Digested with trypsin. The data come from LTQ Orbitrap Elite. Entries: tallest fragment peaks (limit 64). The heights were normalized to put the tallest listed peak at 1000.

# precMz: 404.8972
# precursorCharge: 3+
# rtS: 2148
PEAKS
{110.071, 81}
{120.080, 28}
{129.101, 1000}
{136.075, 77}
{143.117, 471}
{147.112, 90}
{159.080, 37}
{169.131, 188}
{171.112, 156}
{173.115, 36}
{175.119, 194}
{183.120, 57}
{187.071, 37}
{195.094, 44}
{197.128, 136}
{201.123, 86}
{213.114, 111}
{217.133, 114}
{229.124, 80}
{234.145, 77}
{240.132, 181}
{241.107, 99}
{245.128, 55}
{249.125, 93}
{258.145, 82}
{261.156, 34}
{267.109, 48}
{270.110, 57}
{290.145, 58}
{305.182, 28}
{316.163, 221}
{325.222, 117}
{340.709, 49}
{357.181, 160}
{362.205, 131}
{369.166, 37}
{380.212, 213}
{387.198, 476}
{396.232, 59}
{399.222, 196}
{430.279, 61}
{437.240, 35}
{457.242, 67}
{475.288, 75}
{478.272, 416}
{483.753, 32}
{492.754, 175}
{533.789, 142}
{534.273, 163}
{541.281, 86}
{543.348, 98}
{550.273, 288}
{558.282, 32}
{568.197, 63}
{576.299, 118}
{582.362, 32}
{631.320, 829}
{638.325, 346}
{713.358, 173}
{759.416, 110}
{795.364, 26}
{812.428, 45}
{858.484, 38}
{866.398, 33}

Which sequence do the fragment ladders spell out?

The precursor m/z of 404.8972 at charge 3+ translates to a neutral mass of 1211.670 Da.

Start at 19.018 (water plus a proton) and follow the y series from the C-terminus:
y1 175.119: +156.101 = R
y2 290.145: +115.026 = D
y3 387.198: +97.053 = P
y4 534.273: +147.075 = F
y5 631.320: +97.047 = P
y6 759.416: +128.096 = K
y7 858.484: +99.068 = V
Step from the last y ion to MH+: 354.19 = an unread stretch

b series from the N-terminal end, starting value H+ (1.007):
b2 258.145: +257.138 = perhaps E + K, or R + T (order unknown)
b 582.362: +324.217 = an unread stretch

Joining the ladders at b 258.145 and y 858.484: 97.06 = P

Putting the steps together: [257.138]PVKPFPDR. This is not a full sequence.

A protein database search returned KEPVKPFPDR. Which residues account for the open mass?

Gap 257.138 -> KE (257.138)
Its calculated mass is 1211.666 Da, and the precursor gives 1211.670.

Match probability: 0.99
Peaks accounted for:
imm. F 120.080
y1 175.119
b2-H2O 240.132
b2 258.145
y2 290.145
y5 2+ 316.163
internal-PVK 325.222
y6 2+ 380.212
y3 387.198
precursor-NH3 3+ 399.222
b4-NH3 437.240
y8 2+ 478.272
y9-H2O 2+ 533.789
y4 534.273
b5 582.362
y5 631.320
y6 759.416
y7 858.484